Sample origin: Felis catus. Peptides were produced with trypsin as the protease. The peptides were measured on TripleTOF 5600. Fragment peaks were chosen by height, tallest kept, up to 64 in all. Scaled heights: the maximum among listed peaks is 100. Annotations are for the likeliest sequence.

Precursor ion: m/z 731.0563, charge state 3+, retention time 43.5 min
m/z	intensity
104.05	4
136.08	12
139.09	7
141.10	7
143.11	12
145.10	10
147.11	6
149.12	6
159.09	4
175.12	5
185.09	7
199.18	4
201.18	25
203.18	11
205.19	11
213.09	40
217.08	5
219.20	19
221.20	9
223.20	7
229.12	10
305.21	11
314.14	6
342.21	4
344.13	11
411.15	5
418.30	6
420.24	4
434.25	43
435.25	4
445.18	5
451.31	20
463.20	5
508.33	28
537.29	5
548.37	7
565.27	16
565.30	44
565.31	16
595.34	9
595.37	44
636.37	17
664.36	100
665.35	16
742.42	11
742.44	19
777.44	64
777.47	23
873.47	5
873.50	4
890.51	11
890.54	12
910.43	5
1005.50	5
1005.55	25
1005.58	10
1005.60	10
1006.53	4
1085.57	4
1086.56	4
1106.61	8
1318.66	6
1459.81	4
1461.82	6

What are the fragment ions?
y1+ +K(itraq8) at 451.31; y2+ +G at 508.33; y3+ +S at 595.37; y4+ +F at 742.44; y5+ +M at 873.47; y7+ +PD at 1085.57; b1+ +(itraq8)-E at 434.25; b2+ +M at 565.30; b3+ +V at 664.36; b4+ +I at 777.44; b5+ +I at 890.54; b6+ +D at 1005.55; b7+ +T at 1106.61; b9+ +PD at 1318.66; a2+ at 537.29; a3+ at 636.37; DT internal at 217.08; ID internal at 229.12; Imm-M at 104.05; whole tag at 305.21

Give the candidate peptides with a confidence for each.
  (itraq8)-EMVIIDTPDMFSGK(itraq8) (high)

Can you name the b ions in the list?
b1, b2, b3, b4, b5, b6, b7 and b9.